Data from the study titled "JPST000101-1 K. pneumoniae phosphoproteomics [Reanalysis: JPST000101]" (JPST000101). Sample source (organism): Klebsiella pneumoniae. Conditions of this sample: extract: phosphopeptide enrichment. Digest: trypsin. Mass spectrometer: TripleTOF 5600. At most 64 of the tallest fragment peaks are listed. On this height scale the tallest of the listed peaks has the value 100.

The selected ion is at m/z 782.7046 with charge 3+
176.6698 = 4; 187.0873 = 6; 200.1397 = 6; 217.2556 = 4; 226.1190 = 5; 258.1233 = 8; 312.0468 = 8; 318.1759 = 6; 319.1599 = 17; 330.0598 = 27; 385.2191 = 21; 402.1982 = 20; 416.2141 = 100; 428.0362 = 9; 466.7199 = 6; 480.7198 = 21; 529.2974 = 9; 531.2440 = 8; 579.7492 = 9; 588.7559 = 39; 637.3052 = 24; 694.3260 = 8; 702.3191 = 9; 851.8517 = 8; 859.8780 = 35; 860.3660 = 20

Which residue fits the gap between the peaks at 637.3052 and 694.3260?
Observed 57.0208, residue mass 57.0215, matched to glycine (G).

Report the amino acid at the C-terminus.
Residue: lysine (K).

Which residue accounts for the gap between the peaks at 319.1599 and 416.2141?
Between the peaks lies a gap of 97.0542, matching proline (P), for which the residue mass is 97.0528.

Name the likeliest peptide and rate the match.
RLDHDGHETDINAEDVLPGDK, very strong

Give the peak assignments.
y3 319.1599 | b3 385.2191 | y4 416.2141 | b8²⁺ 480.7198 | y5 529.2974 | b9²⁺ 531.2440 | b10-H2O²⁺ 579.7492 | b10²⁺ 588.7559 | b5 637.3052 | b6 694.3260 | b12²⁺ 702.3191 | b15²⁺ 859.8780

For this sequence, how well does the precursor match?
The error is +1.5 ppm relative to the theoretical m/z of 782.7034.

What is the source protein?
SilP CAMBIARE IN 48 (A0A2Z2GT04), residues 321 to 341; it is shared, with other genes numbering 15.

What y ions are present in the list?
y3, y4 and y5.

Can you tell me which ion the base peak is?
m/z 416.2141 is y4: the last 4 residues (PGDK), charge 1+.